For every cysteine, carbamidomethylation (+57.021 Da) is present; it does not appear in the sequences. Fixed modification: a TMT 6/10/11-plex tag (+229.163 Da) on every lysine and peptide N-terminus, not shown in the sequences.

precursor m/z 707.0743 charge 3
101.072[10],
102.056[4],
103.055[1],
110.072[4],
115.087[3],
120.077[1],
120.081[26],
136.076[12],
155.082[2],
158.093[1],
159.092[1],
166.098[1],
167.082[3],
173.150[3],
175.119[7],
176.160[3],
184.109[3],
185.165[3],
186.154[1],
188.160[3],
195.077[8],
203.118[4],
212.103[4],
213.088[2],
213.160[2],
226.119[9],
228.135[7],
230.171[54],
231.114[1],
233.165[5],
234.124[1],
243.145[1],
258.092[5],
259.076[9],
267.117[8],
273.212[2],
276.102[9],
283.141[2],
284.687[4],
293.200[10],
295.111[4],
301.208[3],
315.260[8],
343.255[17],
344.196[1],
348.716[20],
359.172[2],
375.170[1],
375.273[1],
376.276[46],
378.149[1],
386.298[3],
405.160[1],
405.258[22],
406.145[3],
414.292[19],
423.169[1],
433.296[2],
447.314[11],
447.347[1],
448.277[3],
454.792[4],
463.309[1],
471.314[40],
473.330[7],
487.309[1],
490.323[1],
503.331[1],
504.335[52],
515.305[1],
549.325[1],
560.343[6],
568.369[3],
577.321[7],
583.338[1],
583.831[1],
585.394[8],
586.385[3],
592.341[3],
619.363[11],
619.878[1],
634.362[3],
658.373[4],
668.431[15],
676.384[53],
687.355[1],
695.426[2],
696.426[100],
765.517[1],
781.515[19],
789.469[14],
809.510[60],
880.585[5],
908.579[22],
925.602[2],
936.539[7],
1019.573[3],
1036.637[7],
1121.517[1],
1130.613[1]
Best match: LAGPQLVQM[Oxidation]FIGDGAK
How sure: near certain, 99%
Modifications: oxidation on M9
Calculated monoisotopic mass: 2118.1913 Da
Error: +4.6 ppm
Cleavages seen: 15 of 15
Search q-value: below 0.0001
Source protein: 26S proteasome regulatory subunit 6A (Psmc3, O88685)
Protein positions: 254-269
Precursor neutral mass: 2118.201 Da
Peak labels:
376.276 → y1
447.314 → y2
504.335 → y3
619.363 → y4
676.384 → y5
789.469 → y6
936.539 → y7
343.255 → b1
414.292 → b2
471.314 → b3
568.369 → b4
696.426 → b5
809.510 → b6
908.579 → b7
1036.637 → b8
487.309 → y3-NH3
658.373 → y5-H2O
1019.573 → y8-CH4SO
315.260 → a1
386.298 → a2
668.431 → a5
781.515 → a6
880.585 → a7
155.082 → internal-GP
185.165 → internal-LV-CO
213.160 → internal-LV
226.119 → internal-PQ
228.135 → internal-VQ
267.117 → internal-M[Oxidation]F-CO
276.102 → internal-QM[Oxidation]
283.141 → internal-GPQ
295.111 → internal-M[Oxidation]F
375.170 → internal-VQM[Oxidation]
423.169 → internal-QM[Oxidation]F
101.072 → Q immonium
120.081 → F immonium
230.171 → cleaved tag

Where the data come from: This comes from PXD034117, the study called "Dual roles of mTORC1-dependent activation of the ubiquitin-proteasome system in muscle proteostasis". The sample derives from Mus musculus. Experimental condition: material: skeletal muscle. Proteins were proteolysed with trypsin. Acquired on Q Exactive HF.